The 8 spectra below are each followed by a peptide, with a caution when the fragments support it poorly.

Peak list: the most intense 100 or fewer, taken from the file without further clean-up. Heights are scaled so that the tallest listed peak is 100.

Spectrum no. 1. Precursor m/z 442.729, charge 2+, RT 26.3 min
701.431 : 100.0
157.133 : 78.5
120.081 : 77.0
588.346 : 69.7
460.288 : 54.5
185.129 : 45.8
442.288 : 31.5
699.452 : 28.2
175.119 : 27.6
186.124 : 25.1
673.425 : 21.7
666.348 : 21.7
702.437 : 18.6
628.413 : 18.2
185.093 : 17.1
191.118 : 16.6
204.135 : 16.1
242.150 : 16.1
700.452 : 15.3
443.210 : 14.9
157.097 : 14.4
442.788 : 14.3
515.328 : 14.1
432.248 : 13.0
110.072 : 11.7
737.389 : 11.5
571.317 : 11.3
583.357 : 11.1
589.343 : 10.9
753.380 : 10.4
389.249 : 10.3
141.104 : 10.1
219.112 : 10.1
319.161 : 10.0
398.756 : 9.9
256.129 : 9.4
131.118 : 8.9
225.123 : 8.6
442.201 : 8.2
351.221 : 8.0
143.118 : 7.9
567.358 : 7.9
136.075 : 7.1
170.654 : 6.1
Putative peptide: unidentified

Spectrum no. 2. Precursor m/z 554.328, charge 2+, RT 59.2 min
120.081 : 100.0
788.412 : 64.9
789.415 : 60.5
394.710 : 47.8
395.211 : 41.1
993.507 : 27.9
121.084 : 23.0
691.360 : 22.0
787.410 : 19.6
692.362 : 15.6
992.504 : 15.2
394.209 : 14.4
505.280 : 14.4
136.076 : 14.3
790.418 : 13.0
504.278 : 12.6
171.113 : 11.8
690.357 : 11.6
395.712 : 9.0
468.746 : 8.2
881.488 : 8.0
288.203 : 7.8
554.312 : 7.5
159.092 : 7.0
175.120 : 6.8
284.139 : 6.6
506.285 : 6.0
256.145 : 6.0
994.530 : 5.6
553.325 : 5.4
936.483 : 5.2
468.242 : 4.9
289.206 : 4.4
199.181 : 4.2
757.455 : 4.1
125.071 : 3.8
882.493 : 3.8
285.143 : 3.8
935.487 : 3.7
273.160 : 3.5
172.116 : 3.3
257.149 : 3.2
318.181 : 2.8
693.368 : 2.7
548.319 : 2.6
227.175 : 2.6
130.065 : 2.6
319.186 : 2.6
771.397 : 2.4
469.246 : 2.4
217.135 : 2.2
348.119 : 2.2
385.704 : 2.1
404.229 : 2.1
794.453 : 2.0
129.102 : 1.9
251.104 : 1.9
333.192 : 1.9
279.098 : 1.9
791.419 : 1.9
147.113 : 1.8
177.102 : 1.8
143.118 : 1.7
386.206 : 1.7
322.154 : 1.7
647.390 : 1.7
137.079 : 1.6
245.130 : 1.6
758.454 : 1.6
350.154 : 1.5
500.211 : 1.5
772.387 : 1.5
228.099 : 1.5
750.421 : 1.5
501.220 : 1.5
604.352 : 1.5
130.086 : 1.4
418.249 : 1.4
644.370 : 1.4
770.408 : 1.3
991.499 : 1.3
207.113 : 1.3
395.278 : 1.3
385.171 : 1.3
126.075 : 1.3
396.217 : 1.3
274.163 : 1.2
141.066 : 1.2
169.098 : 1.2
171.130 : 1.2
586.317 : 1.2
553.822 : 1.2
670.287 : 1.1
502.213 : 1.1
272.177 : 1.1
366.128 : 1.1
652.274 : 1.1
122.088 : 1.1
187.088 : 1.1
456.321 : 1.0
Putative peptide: ILSFVYPIR
Estimated confidence: tentative, 45%
Fragment matches: Imm-F 120.081 | Imm-F isotope 121.084 | Imm-F 2nd isotope 122.088 | Imm-Y 136.076 | Imm-Y isotope 137.079 | y1 175.120 | a2 199.181 | b2 227.175 | y2 288.203 | y4 548.319 | y5 647.390 | y6 794.453 | y7 881.488 | y7 isotope 882.493

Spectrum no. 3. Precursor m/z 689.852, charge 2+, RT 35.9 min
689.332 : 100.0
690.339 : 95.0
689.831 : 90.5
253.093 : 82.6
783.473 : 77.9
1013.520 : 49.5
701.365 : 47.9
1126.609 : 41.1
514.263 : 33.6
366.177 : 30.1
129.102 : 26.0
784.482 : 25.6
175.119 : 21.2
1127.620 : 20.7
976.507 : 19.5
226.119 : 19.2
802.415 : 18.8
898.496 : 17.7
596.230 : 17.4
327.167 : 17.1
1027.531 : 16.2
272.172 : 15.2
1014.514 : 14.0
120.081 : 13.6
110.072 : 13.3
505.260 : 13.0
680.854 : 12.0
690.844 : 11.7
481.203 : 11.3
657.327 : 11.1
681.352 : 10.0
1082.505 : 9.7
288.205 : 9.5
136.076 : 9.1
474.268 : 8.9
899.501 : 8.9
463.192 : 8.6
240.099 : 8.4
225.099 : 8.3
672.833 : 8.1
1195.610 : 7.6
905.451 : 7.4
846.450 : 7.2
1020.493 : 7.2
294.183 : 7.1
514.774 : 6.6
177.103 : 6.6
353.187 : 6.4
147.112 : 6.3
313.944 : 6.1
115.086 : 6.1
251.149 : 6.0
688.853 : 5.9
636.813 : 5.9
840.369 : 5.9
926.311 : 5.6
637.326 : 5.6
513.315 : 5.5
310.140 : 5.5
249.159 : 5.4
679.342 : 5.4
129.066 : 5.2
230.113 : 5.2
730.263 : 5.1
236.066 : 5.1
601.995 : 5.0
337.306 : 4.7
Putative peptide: not identified

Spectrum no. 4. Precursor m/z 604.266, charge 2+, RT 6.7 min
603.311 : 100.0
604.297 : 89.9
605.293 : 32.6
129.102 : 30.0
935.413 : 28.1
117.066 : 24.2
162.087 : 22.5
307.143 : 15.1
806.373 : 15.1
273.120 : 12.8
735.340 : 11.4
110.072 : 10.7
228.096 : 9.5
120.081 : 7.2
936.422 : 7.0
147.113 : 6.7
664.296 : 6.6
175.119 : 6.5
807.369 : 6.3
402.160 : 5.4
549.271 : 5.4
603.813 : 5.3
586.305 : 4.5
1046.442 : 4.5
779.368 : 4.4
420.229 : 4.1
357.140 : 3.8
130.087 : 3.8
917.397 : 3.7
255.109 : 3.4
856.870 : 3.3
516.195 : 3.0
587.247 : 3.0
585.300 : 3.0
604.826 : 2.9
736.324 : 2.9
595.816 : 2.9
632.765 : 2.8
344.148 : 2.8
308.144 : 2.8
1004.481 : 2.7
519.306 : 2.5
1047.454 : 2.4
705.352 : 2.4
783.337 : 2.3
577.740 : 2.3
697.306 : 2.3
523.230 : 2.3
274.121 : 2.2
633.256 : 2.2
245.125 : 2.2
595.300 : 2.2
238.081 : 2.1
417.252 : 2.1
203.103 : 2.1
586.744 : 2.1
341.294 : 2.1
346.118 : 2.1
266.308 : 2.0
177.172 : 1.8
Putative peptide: not identified

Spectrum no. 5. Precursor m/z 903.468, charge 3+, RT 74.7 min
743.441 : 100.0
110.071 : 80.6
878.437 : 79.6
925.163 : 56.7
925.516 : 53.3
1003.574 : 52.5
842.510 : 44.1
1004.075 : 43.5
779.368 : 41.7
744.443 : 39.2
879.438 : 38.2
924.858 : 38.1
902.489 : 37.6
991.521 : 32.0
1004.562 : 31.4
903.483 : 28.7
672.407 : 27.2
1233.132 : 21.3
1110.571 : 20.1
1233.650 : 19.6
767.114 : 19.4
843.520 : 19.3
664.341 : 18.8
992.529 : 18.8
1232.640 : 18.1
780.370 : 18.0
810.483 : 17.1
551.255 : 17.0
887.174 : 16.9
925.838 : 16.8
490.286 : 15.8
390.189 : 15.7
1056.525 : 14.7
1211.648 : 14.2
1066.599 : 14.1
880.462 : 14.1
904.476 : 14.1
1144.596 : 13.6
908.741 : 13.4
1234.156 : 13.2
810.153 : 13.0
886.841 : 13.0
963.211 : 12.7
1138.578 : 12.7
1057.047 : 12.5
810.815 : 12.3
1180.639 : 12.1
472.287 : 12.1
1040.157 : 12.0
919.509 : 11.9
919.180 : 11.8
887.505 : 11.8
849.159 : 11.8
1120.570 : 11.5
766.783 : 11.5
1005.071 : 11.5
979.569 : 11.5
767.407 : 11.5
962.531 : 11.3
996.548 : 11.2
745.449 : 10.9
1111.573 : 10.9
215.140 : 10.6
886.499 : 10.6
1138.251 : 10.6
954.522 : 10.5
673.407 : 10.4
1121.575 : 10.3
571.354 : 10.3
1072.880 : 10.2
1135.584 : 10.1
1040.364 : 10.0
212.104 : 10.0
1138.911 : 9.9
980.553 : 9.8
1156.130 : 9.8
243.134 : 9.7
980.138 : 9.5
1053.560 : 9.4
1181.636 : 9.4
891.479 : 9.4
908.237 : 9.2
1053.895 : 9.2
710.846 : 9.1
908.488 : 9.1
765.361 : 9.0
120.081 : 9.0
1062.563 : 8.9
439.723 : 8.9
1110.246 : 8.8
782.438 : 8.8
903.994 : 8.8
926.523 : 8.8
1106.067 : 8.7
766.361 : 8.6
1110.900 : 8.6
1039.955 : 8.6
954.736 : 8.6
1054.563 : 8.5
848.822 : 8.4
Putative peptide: not identified

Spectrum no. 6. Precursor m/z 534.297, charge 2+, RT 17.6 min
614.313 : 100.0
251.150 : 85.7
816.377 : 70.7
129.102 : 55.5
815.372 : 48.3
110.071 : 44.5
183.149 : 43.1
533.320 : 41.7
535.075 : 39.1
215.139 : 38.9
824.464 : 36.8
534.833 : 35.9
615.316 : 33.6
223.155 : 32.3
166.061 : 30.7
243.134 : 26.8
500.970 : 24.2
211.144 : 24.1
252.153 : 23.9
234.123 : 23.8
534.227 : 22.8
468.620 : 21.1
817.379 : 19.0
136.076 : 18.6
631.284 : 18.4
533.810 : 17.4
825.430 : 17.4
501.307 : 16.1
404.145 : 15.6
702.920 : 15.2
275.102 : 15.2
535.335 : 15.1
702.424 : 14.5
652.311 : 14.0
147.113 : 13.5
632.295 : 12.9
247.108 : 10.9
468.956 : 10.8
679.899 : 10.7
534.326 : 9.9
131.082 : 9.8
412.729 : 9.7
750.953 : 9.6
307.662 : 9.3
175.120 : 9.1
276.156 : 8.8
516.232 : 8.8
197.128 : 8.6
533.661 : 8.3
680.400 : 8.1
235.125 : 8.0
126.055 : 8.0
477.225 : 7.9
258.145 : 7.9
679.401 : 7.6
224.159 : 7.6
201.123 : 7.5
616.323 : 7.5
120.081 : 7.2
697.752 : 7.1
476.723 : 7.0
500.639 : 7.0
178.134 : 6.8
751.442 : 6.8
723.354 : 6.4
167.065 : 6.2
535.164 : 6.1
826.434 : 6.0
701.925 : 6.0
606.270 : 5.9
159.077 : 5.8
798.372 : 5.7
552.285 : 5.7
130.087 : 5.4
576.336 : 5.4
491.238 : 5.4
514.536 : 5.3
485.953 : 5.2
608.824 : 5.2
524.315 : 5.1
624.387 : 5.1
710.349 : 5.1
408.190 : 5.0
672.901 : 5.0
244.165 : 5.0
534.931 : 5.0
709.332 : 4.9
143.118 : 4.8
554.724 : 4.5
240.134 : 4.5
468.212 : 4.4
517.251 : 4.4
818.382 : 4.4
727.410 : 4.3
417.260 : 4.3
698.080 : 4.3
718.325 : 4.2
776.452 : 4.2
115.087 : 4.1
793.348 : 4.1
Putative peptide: unassigned

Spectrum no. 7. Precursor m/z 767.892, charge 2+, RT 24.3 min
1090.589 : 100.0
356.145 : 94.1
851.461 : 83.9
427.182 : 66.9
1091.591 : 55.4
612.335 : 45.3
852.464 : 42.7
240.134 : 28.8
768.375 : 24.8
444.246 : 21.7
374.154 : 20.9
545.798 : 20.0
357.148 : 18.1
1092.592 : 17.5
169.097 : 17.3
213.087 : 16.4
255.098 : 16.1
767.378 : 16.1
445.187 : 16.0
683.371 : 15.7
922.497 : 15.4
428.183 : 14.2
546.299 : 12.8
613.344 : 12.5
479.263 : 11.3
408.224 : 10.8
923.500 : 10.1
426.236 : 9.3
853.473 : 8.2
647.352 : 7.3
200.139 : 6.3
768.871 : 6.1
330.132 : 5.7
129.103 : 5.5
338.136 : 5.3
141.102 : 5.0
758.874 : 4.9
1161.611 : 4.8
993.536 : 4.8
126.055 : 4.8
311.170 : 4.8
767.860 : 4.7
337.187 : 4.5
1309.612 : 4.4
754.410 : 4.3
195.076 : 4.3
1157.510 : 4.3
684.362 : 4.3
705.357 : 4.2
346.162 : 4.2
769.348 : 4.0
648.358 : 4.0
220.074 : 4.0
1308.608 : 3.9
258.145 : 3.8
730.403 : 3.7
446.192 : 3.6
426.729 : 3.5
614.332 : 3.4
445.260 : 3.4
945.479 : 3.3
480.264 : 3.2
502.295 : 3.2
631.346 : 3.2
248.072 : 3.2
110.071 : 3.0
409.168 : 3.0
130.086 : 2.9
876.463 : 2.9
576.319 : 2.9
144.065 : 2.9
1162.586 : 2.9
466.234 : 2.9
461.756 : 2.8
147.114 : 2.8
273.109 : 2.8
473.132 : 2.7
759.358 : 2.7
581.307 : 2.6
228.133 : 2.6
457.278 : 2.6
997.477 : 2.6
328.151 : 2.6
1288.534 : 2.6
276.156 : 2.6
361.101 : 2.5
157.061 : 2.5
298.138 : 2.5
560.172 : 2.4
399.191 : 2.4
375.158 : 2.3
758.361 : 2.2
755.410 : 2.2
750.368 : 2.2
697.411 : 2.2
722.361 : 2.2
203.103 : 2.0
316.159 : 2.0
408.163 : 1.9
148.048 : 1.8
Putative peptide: unknown

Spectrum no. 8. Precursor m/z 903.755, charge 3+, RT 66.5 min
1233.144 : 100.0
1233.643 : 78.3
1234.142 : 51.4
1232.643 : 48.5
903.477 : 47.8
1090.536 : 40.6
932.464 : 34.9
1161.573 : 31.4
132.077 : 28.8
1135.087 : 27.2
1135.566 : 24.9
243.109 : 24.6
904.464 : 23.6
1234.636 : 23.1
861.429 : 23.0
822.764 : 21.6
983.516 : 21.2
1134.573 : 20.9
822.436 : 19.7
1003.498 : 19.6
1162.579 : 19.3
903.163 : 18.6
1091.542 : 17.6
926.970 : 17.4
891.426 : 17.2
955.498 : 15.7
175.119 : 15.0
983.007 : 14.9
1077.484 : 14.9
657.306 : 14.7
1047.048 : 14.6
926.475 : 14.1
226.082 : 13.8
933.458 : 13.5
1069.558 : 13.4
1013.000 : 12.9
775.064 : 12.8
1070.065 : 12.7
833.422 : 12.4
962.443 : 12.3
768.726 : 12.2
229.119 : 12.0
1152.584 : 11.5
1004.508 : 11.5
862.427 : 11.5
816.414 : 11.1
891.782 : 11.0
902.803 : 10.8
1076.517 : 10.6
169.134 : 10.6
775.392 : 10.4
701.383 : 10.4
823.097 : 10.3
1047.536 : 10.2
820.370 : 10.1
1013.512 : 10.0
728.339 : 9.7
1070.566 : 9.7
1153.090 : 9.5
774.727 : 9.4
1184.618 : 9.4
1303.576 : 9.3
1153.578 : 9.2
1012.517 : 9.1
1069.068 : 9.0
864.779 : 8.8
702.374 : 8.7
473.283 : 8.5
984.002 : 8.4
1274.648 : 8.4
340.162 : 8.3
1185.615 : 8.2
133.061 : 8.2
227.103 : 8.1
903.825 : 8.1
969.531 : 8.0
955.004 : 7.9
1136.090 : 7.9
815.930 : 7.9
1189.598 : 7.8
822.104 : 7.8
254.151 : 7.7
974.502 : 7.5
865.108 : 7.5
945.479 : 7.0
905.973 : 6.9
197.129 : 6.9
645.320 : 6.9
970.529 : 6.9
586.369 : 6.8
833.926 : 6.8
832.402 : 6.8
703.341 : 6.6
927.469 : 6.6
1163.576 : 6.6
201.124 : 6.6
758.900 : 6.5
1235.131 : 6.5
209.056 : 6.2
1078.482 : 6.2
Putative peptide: unassigned

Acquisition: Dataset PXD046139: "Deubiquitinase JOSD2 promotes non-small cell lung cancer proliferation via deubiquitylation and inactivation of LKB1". Derived from Homo sapiens. The study asks how the deubiquitinase JOSD2 promotes non-small cell lung cancer growth, and it identifies LKB1 as a substrate whose kinase activity JOSD2 suppresses. Conditions of this sample: material: cell lysate affinity pull-down. Proteins were proteolysed with trypsin. The spectra come from Q Exactive Plus, and fragmentation was by HCD.